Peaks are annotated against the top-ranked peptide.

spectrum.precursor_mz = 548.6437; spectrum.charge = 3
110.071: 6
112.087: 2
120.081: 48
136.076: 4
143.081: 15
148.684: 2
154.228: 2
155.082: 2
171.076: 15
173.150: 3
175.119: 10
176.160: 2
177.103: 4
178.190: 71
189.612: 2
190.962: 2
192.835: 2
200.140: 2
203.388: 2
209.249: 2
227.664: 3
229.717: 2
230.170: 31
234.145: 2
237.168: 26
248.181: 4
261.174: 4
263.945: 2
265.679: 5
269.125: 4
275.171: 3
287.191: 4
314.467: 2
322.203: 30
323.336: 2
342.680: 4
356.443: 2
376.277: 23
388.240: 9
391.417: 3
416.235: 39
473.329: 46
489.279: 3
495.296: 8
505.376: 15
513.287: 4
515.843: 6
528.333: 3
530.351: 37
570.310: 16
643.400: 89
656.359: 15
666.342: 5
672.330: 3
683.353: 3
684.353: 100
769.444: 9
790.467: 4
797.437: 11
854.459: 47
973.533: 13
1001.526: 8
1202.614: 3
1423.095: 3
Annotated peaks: 376.277: y1 +K(tmt) | 473.329: y2 +P | 237.168: y2(2+) | 530.351: y3 +G | 265.679: y3(2+) | 643.400: y4 +P(ox) | 322.203: y4(2+) | 790.467: y5 +F | 287.191: b1 +(tmt)-G | 416.235: b2 +E | 513.287: b3 +P | 570.310: b4 +G | 684.353: b5 +N | 797.437: b6 +I | 854.459: b7 +G | 1001.526: b8 +F | 666.342: b5-18 | 388.240: a2 | 656.359: a5 | 769.444: a6 | 973.533: a8 | 143.081: int. P(ox)G-28 | 155.082: int. PG | 171.076: int. P(ox)G | 269.125: int. PGN | 120.081: Imm-F | 230.170: tag ion
Suggested sequence: (tmt)-GEPGNIGFP(ox)GPK(tmt) (very likely)
Error: +0.5 ppm; Matched intensity: 77%; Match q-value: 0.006; Species: Homo sapiens; Neutral mass: 1642.909 Da; Order taken from the database: none

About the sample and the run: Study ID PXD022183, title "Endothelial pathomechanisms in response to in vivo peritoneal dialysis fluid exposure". Origin (species): Homo sapiens. The study examines how exposure to conventional glucose-based peritoneal dialysis fluid changes the proteome of peritoneal vascular endothelium. Omental arterioles were micro-dissected from biopsies of children on peritoneal dialysis and of age-matched controls with normal renal function, then compared by TMT multiplexed proteomics; a parallel in vitro endothelial cell model tested dialysis fluid with and without alanyl-glutamine. The protease used was trypsin. Acquired on Q Exactive with HCD.